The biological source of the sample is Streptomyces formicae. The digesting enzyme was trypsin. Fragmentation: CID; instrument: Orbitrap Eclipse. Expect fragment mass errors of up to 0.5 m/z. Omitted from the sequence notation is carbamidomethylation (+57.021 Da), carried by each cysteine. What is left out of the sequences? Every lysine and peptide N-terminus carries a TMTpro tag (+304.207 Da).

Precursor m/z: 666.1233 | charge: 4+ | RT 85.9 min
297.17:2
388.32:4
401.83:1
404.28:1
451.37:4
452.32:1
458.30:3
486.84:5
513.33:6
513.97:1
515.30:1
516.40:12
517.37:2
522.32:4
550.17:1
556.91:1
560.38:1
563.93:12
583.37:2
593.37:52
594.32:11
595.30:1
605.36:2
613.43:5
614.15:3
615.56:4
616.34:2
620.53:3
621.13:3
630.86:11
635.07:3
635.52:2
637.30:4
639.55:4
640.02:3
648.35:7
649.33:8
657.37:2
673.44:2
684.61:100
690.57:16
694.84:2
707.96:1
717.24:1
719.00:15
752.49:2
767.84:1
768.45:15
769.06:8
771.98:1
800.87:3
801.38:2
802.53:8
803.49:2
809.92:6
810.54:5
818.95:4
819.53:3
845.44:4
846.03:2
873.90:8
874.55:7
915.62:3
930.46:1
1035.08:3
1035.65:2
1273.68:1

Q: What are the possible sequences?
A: VVGLEIGADDYVTKPFSSR
Posterior probability: 0.99
Lower-ranked matches: none

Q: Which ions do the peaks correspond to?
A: y7^2 or y12^3 (563.93), y5 (593.37), y5 isotope (594.32), y8^2 (613.43), b10^2 (637.30), b4 (673.44), b11^2 (719.00), y10^2 (752.49), b12^2 (768.45), b5 (802.53), b5 isotope (803.49), b13^2 (818.95), y12^2 (845.44), y13^2 (873.90), b6 (915.62), b14^2 (1035.08), b10 (1273.68)

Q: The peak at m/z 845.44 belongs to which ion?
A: The ion at m/z 845.44 is y12^2, corresponding to the last 12 residues (ADDYVTKPFSSR), charge 2+.

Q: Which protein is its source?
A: Sensory transduction protein RegX3 (KY5_3736c, A0A291QBA7), residues 88 to 106 (other genes whose proteins hold it: 1).

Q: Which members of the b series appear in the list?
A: b4, b5, b6, b10, b11, b12, b13 and b14.